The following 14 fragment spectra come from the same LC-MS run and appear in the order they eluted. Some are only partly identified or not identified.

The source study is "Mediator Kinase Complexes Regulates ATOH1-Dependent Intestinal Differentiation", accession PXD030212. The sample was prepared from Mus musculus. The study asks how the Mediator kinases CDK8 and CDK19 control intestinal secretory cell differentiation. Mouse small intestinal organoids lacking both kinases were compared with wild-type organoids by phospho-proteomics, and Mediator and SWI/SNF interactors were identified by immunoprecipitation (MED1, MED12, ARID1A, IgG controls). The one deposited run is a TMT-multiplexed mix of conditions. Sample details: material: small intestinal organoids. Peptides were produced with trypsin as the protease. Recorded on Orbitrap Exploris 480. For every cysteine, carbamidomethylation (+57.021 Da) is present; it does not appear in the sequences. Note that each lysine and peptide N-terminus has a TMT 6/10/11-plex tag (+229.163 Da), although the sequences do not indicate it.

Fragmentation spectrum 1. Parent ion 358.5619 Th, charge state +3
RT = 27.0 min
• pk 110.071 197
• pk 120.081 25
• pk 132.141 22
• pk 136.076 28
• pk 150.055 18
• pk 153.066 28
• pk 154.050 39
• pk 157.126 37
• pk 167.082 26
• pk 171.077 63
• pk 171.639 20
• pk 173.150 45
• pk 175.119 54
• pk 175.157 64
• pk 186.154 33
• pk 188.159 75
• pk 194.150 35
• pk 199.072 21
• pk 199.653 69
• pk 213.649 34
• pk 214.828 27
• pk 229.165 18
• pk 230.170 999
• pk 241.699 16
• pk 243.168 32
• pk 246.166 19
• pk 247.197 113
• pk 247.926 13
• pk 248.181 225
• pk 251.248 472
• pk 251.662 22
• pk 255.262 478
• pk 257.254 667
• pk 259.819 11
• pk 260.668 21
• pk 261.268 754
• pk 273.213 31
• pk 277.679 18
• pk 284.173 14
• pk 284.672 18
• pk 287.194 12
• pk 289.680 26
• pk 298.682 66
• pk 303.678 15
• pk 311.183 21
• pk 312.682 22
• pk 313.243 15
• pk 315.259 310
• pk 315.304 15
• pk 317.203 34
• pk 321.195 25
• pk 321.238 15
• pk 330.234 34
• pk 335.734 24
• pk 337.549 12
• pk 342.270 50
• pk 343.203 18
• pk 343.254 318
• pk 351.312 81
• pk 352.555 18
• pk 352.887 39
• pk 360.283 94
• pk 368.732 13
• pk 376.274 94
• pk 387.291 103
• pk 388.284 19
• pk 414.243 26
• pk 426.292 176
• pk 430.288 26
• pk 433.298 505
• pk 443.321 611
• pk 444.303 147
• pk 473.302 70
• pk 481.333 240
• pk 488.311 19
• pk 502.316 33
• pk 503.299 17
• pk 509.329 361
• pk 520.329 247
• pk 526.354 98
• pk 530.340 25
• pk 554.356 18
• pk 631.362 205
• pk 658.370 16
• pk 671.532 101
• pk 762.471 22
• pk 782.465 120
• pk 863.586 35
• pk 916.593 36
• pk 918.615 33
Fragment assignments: none
Candidate sequences: no peptide assigned
Precursor neutral mass: 1072.664 Da

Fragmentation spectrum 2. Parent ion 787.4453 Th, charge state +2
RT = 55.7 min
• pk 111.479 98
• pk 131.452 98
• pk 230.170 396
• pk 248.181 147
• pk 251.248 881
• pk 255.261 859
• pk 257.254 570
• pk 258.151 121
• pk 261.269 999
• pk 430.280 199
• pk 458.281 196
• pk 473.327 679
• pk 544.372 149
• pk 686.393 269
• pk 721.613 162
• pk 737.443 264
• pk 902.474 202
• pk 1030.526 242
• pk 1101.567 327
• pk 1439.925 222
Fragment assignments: {"473.327": "y2 +PK", "544.372": "y3 +A", "458.281": "b2 +N[Deamidated]L", "1030.526": "b7", "1101.567": "b8 +A", "430.280": "a2", "230.170": "whole tag"}
Candidate sequences: {"N[Deamidated]LDEQLSAPK": "tentative"}
Precursor neutral mass: 1572.876 Da

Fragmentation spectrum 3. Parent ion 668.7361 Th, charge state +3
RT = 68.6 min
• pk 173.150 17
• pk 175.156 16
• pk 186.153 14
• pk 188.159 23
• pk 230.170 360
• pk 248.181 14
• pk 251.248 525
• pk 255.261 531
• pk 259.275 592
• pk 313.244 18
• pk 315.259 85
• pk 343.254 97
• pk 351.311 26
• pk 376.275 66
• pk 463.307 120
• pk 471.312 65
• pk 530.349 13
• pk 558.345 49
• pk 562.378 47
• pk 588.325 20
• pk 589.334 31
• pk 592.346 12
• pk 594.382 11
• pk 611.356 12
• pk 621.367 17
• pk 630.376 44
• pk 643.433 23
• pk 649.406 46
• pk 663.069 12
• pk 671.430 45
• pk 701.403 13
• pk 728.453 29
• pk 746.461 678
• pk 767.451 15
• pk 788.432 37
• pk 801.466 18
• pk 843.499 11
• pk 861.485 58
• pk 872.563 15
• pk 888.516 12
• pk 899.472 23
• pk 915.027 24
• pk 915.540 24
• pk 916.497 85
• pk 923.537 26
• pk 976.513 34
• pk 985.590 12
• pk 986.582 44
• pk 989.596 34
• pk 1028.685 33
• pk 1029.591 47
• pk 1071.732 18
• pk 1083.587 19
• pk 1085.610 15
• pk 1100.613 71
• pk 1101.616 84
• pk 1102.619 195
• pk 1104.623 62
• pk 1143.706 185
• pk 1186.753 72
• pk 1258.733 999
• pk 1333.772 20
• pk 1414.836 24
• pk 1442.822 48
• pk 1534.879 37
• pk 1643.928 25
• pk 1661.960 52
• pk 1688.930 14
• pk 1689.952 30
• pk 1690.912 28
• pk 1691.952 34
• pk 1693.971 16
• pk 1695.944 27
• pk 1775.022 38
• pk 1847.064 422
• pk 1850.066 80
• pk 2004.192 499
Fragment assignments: {"376.275": "y1 +K", "463.307": "y2 +S", "562.378": "y3 +V", "649.406": "y4 +S", "746.461": "y5 +P", "861.485": "y6 +D", "976.513": "y7 +D", "1333.772": "y8 +K", "767.451": "y10 2+ +SL", "1661.960": "y11 +Q", "343.254": "b1 +I", "471.312": "b2 +Q", "558.345": "b3 +S", "671.430": "b4 +L", "1028.685": "b5 +K", "1143.706": "b6 +D", "1258.733": "b7 +D", "1442.822": "b9 +PS", "728.453": "y5-H2O", "1643.928": "y11-H2O", "315.259": "a1", "530.349": "a3", "643.433": "a4", "1414.836": "a9", "2004.192": "precursor", "701.403": "int(LKDD)", "230.170": "whole tag"}
Candidate sequences: {"IQSLKDDPSVSK": "firm"}
PTMs: only the fixed ones | Elemental formula: C80[13C]12H157N18[15N]3O27 | Source protein: Immunoglobulin G-binding protein A (spa, P38507) | Location: 300-311 | Precursor neutral mass: 2003.186 Da

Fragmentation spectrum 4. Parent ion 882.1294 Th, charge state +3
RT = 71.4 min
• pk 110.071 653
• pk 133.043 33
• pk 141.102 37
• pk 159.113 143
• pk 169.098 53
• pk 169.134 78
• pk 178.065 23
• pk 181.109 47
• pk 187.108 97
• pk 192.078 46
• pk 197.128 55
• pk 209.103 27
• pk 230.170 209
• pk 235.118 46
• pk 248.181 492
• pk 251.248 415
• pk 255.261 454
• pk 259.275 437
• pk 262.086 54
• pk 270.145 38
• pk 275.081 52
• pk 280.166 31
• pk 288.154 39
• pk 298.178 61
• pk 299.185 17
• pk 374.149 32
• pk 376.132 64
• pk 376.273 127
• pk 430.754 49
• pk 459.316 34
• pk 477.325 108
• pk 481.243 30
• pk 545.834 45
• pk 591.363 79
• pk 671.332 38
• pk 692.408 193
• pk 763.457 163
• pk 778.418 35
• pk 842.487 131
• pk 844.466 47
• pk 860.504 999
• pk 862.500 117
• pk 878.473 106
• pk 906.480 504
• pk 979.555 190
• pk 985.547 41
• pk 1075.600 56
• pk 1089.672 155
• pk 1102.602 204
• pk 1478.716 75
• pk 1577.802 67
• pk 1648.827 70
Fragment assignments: {"376.273": "y1 +K", "477.325": "y2 +T", "591.363": "y3 +N", "692.408": "y4 +T", "763.457": "y5 +A", "860.504": "y6 +P", "430.754": "y6 2+", "778.418": "b6", "906.480": "b7 +Q", "1102.602": "b9 +PV", "459.316": "y2-H2O", "842.487": "y6-H2O", "979.555": "y7-H2O", "878.473": "a7", "141.102": "int(PA-CO)", "169.098": "int(PA)", "169.134": "int(PV-CO)", "181.109": "int(AH-CO)", "197.128": "int(PV)", "209.103": "int(AH)", "235.118": "int(HP)", "262.086": "int(TC)", "270.145": "int(PAT)", "275.081": "int(CN)", "280.166": "int(PVT-H2O)", "288.154": "int(VTS)", "298.178": "int(PVT)", "374.149": "int(CNV)", "376.132": "int(TCN)", "110.071": "Imm-H", "133.043": "Imm-C(cam)", "230.170": "whole tag"}
Candidate sequences: {"SVTSSSQPVTCNVAHPATNTK": "good"}
PTMs: only the fixed ones | Elemental formula: C105[13C]8H188N30[15N]2O38S | Precursor neutral mass: 2643.366 Da

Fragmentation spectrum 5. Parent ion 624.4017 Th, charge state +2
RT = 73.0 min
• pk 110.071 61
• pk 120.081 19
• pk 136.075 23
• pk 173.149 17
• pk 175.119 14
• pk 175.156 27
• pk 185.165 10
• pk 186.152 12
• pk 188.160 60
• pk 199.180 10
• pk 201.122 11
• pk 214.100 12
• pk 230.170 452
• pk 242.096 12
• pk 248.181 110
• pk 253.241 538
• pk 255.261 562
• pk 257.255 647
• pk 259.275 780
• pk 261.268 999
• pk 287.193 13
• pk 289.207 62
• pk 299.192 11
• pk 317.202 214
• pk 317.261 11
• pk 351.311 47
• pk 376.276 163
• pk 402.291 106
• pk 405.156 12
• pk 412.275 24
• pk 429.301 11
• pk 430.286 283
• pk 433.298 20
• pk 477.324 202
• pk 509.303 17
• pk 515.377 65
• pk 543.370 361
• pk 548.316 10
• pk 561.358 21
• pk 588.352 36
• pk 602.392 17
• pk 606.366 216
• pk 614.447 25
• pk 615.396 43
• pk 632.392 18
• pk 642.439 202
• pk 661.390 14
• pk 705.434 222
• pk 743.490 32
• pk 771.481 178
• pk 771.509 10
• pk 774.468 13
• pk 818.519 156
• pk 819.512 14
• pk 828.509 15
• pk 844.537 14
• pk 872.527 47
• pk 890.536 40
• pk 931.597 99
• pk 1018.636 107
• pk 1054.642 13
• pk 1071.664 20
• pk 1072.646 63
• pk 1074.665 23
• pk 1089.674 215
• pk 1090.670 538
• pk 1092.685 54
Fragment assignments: {"376.276": "y1 +K", "477.324": "y2 +T", "606.366": "y3 +Q[Deamidated]", "705.434": "y4 +V", "818.519": "y5 +L", "931.597": "y6 +L", "317.202": "b1 +S", "430.286": "b2 +L", "543.370": "b3 +L", "642.439": "b4 +V", "771.481": "b5 +Q[Deamidated]", "872.527": "b6 +T", "588.352": "y3-H2O", "412.275": "b2-H2O", "289.207": "a1", "402.291": "a2", "515.377": "a3", "614.447": "a4", "743.490": "a5", "844.537": "a6", "615.396": "precursor-H2O 2+", "230.170": "whole tag"}
Candidate sequences: {"SLLVQ[Deamidated]TK": "firm"}
PTMs: deamidation on Q5 | Elemental formula: C51[13C]8H104N10[15N]2O16 | Precursor neutral mass: 1246.789 Da

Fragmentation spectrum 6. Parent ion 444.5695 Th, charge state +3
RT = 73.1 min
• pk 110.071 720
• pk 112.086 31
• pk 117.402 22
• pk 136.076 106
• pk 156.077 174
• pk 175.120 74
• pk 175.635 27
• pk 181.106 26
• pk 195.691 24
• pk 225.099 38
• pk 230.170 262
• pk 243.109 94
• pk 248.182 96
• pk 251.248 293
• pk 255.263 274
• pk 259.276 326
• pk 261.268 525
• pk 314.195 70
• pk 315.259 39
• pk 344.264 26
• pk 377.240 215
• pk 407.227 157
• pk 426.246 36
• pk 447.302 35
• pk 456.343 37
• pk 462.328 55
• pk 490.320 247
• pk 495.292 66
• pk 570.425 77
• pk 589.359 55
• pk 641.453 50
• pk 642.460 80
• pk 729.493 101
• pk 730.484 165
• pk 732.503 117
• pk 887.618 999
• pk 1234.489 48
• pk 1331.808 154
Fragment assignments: {"156.077": "y1 +H", "243.109": "y2 +S", "377.240": "b1 +F", "490.320": "b2 +L", "314.195": "b3 2+ +H", "407.227": "b5 2+ +AD", "225.099": "y2-H2O", "462.328": "a2", "110.071": "Imm-H", "136.076": "Imm-Y", "230.170": "whole tag"}
Candidate sequences: {"FLHADYLSH": "firm"}
PTMs: only the fixed ones | Elemental formula: C60[13C]4H91N14[15N]O16 | Source protein: Zinc finger and BTB domain-containing protein 25 (Zbtb25, G3UW50) | Location: 101-109 | Precursor neutral mass: 1330.687 Da

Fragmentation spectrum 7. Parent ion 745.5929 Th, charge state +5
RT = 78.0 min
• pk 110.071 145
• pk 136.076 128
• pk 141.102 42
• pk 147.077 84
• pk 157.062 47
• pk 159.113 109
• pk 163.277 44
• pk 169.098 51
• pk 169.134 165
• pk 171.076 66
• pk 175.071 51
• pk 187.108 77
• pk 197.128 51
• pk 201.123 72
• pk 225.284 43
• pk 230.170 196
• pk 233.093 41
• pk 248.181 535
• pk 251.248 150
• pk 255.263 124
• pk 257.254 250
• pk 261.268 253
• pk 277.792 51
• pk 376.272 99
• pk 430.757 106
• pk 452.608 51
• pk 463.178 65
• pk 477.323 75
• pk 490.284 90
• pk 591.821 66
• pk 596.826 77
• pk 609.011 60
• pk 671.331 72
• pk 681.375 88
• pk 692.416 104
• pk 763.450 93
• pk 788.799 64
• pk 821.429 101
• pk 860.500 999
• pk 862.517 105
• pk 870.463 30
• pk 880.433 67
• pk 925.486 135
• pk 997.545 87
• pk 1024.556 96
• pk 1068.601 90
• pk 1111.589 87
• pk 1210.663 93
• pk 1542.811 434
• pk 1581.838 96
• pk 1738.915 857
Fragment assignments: {"376.272": "y1 +K", "477.323": "y2 +T", "692.416": "y4 +TN", "763.450": "y5 +A", "860.500": "y6 +P", "430.757": "y6 2+", "997.545": "y7 +H", "1068.601": "y8 +A", "1542.811": "y12", "821.429": "y13 2+ +V", "1738.915": "y14 +P", "1024.556": "b8", "1111.589": "b9 +S", "1210.663": "b10 +V", "490.284": "y7-H2O 2+", "925.486": "y15-NH3 2+", "141.102": "int(PA-CO)", "147.077": "int(SS-CO)", "157.062": "int(SS-H2O)", "159.113": "int(SV-CO)", "169.098": "int(PA)", "169.134": "int(PV-CO)", "175.071": "int(SS)", "187.108": "int(SV)", "197.128": "int(PV)", "201.123": "int(SL)", "110.071": "Imm-H", "136.076": "Imm-Y", "230.170": "whole tag"}
Candidate sequences: {"SSGLYSLSSVVSVTSSSQPVTCNVAHPATNTK": "good"}
PTMs: only the fixed ones | Elemental formula: C153[13C]8H265N41[15N]2O55S | Precursor neutral mass: 3722.928 Da

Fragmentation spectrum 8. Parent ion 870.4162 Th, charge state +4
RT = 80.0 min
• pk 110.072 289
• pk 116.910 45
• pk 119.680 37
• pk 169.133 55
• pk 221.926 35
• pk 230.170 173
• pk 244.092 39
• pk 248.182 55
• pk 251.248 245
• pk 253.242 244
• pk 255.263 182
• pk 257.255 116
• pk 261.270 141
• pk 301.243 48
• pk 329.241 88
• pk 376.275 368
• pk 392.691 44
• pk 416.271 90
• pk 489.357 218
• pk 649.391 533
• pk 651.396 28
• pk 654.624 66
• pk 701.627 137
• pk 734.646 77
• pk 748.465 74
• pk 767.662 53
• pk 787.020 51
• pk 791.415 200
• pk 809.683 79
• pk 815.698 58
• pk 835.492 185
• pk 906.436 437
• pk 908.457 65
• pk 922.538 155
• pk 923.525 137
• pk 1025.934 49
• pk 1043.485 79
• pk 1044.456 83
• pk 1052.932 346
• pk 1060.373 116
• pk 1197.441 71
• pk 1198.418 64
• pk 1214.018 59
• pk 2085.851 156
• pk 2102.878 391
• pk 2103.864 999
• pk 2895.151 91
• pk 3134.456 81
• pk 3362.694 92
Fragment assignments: {"376.275": "y1 +K", "489.357": "y2 +I", "649.391": "y3 +C", "748.465": "y4 +V", "835.492": "y5 +S", "922.538": "y6 +S", "329.241": "b1 +V", "416.271": "b2 +S", "791.415": "b5 +PYD", "906.436": "b6 +D", "1043.485": "b7 +H", "2102.878": "b15", "701.627": "b15 3+", "2085.851": "b15-NH3", "301.243": "a1", "110.072": "Imm-H", "230.170": "whole tag", "2103.864": "b15 isotope"}
Candidate sequences: {"VSPYDDHPCRPCNCDPVGSLSSVCIK with an M+1 precursor": "good"}
PTMs: only the fixed ones | Elemental formula: C140[13C]8H235N39[15N]2O47S4 | Source protein: Laminin subunit alpha-1 (Lama1, P19137) | Location: 393-418 | Precursor neutral mass: 3477.636 Da (M+1 peak)

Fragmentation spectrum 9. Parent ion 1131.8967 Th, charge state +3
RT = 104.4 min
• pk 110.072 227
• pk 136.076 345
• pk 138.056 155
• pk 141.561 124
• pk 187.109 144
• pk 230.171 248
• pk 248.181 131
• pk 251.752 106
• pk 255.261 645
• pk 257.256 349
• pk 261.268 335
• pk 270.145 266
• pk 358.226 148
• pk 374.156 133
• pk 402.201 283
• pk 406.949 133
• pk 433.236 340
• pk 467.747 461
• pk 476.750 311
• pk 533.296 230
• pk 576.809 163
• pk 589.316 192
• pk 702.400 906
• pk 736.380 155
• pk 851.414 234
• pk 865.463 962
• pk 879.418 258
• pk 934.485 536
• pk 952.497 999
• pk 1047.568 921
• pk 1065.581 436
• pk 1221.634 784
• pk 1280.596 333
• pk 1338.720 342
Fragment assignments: {"402.201": "y4", "358.226": "b1 +Q", "589.316": "b4 +SSG", "702.400": "b5 +L", "865.463": "b6 +Y", "952.497": "b7 +S", "1065.581": "b8 +L", "1338.720": "b11 +SSV", "934.485": "b7-H2O", "1047.568": "b8-H2O", "1221.634": "b10-H2O", "187.109": "int(SV)", "270.145": "int(PAT)", "110.072": "Imm-H", "136.076": "Imm-Y", "230.171": "whole tag"}
Candidate sequences: {"QSSGLYSLSSVVSVTSSSQPVTCNVAHPATN": "good"}
PTMs: only the fixed ones | Elemental formula: C140[13C]4H234N39[15N]O52S | Precursor neutral mass: 3392.668 Da

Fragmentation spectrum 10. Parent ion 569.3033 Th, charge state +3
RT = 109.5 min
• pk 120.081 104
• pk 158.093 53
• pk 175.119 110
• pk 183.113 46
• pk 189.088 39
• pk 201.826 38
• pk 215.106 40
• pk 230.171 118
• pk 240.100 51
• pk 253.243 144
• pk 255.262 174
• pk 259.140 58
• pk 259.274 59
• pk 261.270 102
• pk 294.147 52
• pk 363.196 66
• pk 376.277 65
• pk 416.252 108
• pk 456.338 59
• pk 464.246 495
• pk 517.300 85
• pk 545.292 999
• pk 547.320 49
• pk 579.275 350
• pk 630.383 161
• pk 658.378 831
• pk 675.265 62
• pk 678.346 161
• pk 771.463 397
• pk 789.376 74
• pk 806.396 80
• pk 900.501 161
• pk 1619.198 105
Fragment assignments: {"175.119": "y1 +R", "363.196": "y3 +ST", "464.246": "y4 +T", "579.275": "y5 +N[Deamidated]", "678.346": "y6 +V", "806.396": "y7 +Q", "416.252": "b1 +W", "545.292": "b2 +E", "658.378": "b3 +L", "771.463": "b4 +L", "900.501": "b5 +Q[Deamidated]", "158.093": "y1-NH3", "259.140": "y2-NH3", "789.376": "y7-NH3", "517.300": "a2", "630.383": "a3", "189.088": "int(TS)", "230.171": "whole tag"}
Candidate sequences: {"WELLQ[Deamidated]QVN[Deamidated]TSTR": "firm"}
PTMs: deamidation on Q5 and deamidation on N8 | Elemental formula: C72[13C]4H121N18[15N]O25 | Source protein: Keratin, type II cytoskeletal 1b (Krt77, Q6IFZ6) | Location: 199-210 | Precursor neutral mass: 1704.888 Da

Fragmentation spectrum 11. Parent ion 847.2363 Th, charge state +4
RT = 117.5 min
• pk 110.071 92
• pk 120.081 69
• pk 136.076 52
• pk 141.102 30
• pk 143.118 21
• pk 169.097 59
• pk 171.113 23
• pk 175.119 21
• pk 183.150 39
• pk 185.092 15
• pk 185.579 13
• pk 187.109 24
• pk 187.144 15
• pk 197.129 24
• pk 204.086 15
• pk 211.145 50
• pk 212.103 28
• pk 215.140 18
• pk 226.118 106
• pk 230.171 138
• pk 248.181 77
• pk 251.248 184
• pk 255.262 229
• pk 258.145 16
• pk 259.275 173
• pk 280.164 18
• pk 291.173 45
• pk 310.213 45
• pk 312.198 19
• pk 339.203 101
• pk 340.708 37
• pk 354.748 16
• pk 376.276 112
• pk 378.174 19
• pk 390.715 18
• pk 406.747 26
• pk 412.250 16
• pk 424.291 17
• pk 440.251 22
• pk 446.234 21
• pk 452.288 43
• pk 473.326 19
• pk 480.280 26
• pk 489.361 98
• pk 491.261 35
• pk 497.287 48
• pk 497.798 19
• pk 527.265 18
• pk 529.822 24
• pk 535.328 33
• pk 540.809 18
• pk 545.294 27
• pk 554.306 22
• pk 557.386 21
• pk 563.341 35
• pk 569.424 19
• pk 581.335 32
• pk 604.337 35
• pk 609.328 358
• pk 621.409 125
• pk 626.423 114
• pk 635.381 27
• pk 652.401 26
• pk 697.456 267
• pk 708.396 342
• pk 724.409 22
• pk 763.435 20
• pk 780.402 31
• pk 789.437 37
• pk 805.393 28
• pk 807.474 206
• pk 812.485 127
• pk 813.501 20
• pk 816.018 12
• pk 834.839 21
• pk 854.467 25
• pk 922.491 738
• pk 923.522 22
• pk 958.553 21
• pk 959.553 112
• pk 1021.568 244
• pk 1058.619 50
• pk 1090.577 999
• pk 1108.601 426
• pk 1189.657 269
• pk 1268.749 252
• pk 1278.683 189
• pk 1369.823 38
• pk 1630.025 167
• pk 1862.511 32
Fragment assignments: {"376.276": "y1 +K", "489.361": "y2 +I", "626.423": "y3 +H", "697.456": "y4 +A", "812.485": "y5 +N[Deamidated]", "406.747": "y5 2+", "959.553": "y6 +F", "480.280": "y6 2+", "1058.619": "y7 +V", "529.822": "y7 2+", "1268.749": "y9 +PI", "1369.823": "y10 +T", "609.328": "b3 +QNH", "708.396": "b4 +V", "807.474": "b5 +V", "922.491": "b6 +D", "1021.568": "b7 +V", "1108.601": "b8 +S", "604.337": "b9 2+ +V", "1278.683": "b10 +A", "1090.577": "b8-H2O", "1189.657": "b9-H2O", "581.335": "a3", "141.102": "int(PA-CO)", "143.118": "int(VA-CO)", "169.097": "int(PA)", "171.113": "int(VA)", "183.150": "int(PI-CO)", "187.109": "int(VS)", "187.144": "int(IT-CO)", "197.129": "int(IT-H2O)", "211.145": "int(PI)", "215.140": "int(IT)", "226.118": "int(PAG)", "258.145": "int(SVA)", "310.213": "int(PIV)", "339.203": "int(PAGL)", "452.288": "int(PAGLI)", "110.071": "Imm-H", "120.081": "Imm-F", "230.171": "whole tag"}
Candidate sequences: {"QNHVVDVSVAVSTPAGLITPIVFN[Deamidated]AHIK": "firm"}
PTMs: deamidation on N24 | Elemental formula: C149[13C]8H255N37[15N]2O43 | Source protein: Dihydrolipoyllysine-residue acetyltransferase component of pyruvate dehydrogenase complex, mitochondrial (Dlat, Q8BMF4) | Location: 500-527 | Precursor neutral mass: 3384.916 Da

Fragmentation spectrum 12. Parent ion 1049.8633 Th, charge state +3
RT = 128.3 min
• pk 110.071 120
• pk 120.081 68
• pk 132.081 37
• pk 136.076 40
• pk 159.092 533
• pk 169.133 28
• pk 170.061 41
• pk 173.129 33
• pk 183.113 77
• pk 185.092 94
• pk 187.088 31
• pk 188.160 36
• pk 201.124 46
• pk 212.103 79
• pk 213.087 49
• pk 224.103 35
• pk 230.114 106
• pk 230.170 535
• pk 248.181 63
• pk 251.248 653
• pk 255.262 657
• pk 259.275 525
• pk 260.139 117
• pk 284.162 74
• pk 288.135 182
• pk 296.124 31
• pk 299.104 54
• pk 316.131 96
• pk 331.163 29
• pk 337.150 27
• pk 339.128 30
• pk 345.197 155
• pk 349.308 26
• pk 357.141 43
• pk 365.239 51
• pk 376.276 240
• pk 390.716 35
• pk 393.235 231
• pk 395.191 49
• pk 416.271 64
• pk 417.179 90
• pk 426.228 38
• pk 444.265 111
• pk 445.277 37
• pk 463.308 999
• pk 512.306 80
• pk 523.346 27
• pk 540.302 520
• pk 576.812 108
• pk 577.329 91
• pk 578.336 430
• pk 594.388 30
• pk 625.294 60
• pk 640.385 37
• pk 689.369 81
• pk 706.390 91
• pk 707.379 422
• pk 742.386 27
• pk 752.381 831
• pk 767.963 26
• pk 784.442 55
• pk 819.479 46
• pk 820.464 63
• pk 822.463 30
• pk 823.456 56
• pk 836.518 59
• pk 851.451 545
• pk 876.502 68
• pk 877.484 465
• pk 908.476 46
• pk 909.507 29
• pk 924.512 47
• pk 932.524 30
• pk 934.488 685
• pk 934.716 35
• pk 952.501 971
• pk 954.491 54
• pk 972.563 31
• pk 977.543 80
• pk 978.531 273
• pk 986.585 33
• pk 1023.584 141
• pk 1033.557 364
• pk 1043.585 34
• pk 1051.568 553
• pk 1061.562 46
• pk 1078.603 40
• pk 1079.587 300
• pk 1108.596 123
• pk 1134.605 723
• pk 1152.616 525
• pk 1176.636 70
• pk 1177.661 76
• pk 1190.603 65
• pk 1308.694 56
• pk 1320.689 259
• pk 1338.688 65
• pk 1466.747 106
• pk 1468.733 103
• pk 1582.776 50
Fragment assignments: {"376.276": "y1 +K", "463.308": "y2 +S", "578.336": "y3 +N[Deamidated]", "707.379": "y4 +E", "820.464": "y5 +I", "877.484": "y6 +G", "978.531": "y7 +T", "1079.587": "y8 +T", "1308.694": "y10 +TQ", "1466.747": "y12 +GT", "393.235": "b1 +Y", "540.302": "b2 +F", "752.381": "b4 +PD", "851.451": "b5 +V", "952.501": "b6 +T", "1051.568": "b7 +V", "1152.616": "b8 +T", "1338.688": "b9 +W", "689.369": "y4-H2O", "1061.562": "y8-H2O", "1190.603": "y9-NH3", "934.488": "b6-H2O", "1033.557": "b7-H2O", "1134.605": "b8-H2O", "1320.689": "b9-H2O", "365.239": "a1", "512.306": "a2", "823.456": "a5", "173.129": "int(VT-CO)", "183.113": "int(VT-H2O)", "185.092": "int(PD-CO)", "201.124": "int(VT)", "212.103": "int(TQ-H2O)", "213.087": "int(PD)", "230.114": "int(TQ)", "260.139": "int(TW-CO)", "288.135": "int(TW)", "316.131": "int(WE)", "331.163": "int(TTQ)", "417.179": "int(TWE)", "120.081": "Imm-F", "136.076": "Imm-Y", "159.092": "Imm-W", "230.170": "whole tag"}
Candidate sequences: {"YFPDVTVTWEVDGTTQTTGIEN[Deamidated]SK": "firm"}
PTMs: deamidation on N22 | Elemental formula: C135[13C]8H217N29[15N]2O48 | Precursor neutral mass: 3146.568 Da

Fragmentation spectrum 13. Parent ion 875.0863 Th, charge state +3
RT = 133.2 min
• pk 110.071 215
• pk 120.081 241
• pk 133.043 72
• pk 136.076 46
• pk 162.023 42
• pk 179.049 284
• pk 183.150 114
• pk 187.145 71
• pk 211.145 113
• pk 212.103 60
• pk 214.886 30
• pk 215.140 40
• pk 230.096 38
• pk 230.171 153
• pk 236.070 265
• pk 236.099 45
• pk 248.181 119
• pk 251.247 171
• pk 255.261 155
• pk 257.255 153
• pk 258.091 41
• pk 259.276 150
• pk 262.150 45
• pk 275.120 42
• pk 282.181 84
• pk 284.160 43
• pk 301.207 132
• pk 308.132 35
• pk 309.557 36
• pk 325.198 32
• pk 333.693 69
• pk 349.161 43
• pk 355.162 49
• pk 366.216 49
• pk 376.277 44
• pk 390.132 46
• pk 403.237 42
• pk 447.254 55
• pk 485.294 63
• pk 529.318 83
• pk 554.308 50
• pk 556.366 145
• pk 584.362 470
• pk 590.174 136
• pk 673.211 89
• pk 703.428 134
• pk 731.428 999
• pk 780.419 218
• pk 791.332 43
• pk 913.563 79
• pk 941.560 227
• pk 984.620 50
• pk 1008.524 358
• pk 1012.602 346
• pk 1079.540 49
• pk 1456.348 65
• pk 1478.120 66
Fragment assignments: {"179.049": "y1 +C", "236.070": "y2 +G", "301.207": "b1 +A", "485.294": "b3 +PS", "584.362": "b4 +V", "731.428": "b5 +F", "941.560": "b7 +PL", "1012.602": "b8 +A", "556.366": "a4", "183.150": "int(PL-CO)", "187.145": "int(TL-CO)", "211.145": "int(PL)", "215.140": "int(TL)", "230.096": "int(PC-CO)", "258.091": "int(PC)", "282.181": "int(PLA)", "284.160": "int(PSV)", "590.174": "int(PCCGD)", "120.081": "Imm-F", "133.043": "Imm-C(cam)", "230.171": "whole tag"}
Candidate sequences: {"APSVFPLAPCCGDTPSSTVTLGC": "good"}
PTMs: only the fixed ones | Elemental formula: C109[13C]4H180N27[15N]O37S3 | Precursor neutral mass: 2622.237 Da

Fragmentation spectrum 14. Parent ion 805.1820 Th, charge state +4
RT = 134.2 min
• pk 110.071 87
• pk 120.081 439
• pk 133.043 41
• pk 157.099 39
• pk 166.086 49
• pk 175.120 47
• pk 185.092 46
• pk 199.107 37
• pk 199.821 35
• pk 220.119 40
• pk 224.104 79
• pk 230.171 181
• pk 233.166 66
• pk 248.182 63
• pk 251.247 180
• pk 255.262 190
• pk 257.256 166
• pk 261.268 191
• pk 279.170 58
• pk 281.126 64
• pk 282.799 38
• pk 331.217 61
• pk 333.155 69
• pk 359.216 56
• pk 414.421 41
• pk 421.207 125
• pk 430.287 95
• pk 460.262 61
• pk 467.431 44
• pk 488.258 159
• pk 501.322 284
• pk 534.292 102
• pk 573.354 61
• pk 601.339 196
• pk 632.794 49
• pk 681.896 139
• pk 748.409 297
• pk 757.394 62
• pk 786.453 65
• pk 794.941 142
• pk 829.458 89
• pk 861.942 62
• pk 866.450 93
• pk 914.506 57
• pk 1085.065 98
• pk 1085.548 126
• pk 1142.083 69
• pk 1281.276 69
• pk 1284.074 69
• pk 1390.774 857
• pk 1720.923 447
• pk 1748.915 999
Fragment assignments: {"166.086": "y1 +F", "279.170": "y2 +I", "331.217": "b1 +T", "430.287": "b2 +V", "501.322": "b3 +A", "786.453": "b6 +PST", "1390.774": "b9 +CSK", "794.941": "b11 2+ +PT", "1748.915": "b12 +C", "1085.065": "b16 2+", "748.409": "y7-H2O", "866.450": "b12-NH3 2+", "185.092": "int(PS)", "199.107": "int(PT)", "421.207": "int(PPPE)", "534.292": "int(PPPEL)", "120.081": "Imm-F", "133.043": "Imm-C(cam)", "230.171": "whole tag"}
Candidate sequences: {"TVAPSTCSKPTCPPPELLGGPSVFIF": "good"}
PTMs: only the fixed ones | Elemental formula: C141[13C]8H235N31[15N]2O41S2 | Precursor neutral mass: 3216.699 Da